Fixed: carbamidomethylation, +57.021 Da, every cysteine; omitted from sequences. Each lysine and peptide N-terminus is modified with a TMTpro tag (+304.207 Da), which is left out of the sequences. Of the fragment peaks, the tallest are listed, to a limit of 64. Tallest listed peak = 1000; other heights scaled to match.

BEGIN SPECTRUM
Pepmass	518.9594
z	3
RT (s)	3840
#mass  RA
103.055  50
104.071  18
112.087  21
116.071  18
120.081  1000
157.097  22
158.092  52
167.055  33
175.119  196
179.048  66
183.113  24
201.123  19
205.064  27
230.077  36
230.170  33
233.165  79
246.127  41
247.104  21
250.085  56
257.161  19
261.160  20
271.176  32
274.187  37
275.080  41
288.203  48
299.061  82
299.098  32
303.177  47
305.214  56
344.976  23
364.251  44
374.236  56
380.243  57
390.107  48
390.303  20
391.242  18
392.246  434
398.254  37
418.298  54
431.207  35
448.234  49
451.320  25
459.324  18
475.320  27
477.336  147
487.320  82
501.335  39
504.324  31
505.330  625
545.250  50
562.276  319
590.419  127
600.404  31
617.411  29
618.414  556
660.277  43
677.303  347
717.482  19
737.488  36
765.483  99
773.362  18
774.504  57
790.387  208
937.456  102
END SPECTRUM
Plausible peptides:
#1 SLLFLDNCLR (confident, 99%)
Chemical formula: C63[13C]7H116N16[15N]2O19S; Calculated mass: 1553.8560 Da; Precursor mass error: +0.2 ppm; Intensity explained: 81%; Bond coverage: 9 of 9; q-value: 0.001; Protein: Queuine tRNA-ribosyltransferase accessory subunit 2 (QTRT2, Q9H974); Precursor neutral mass: 1553.856 Da; Residues whose order the peaks leave open: none
Explained peaks: 112.087 is imm(R-17), 120.081 is imm(F), 158.092 is y1-17, 175.119 is y1, 230.077 is int(DN), 233.165 is int(LF-28), 261.160 is int(LF), 271.176 is y2-17, 275.080 is int(NC), 288.203 is y2, 305.214 is intact tag, 364.251 is a1, 390.107 is int(DNC), 392.246 is b1, 431.207 is y3-17, 448.234 is y3, 477.336 is a2, 487.320 is b2-18, 505.330 is b2, 545.250 is y4-17, 562.276 is y4, 590.419 is a3, 600.404 is b3-18, 618.414 is b3, 660.277 is y5-17, 677.303 is y5, 737.488 is a4, 765.483 is b4, 773.362 is y6-17, 790.387 is y6, 937.456 is y7

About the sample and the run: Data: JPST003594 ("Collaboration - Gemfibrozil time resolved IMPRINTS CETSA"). The sample analysed here came from Homo sapiens. The sample: strain: PC3; fraction: 18. The enzyme used for digestion was trypsin. Spectra were recorded on Q Exactive using HCD fragmentation.